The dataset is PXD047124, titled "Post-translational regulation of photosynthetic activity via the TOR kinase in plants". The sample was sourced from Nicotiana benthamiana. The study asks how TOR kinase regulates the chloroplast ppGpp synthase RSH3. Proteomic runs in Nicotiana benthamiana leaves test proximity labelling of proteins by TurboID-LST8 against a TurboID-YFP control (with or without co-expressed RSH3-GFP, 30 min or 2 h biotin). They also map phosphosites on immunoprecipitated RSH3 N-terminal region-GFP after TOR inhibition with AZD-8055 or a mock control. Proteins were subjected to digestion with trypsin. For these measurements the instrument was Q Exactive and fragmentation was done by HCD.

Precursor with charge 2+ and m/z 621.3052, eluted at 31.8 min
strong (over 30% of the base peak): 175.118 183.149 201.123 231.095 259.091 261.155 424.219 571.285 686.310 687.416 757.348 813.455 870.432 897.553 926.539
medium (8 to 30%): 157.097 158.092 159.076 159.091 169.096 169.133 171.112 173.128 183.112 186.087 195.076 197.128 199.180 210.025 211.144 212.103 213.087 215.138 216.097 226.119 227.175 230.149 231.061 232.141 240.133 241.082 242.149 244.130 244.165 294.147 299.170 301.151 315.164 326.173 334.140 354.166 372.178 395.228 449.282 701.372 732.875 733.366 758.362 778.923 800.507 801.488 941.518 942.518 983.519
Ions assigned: a2 (231.095) | b2-18 (241.082) | y2-17 (244.130) | b2 (259.091) | y2 (261.155) | internal ADF (334.140) | b3-18 (354.166) | b3 (372.178) | y3 (424.219) | y4 (571.285) | y5 (686.310) | y6 (757.348) | y7 (870.432) | y8 (983.519)
Candidate peptides:
  EEILADFYNK 0.99
Precursor mass error: -1.4 ppm
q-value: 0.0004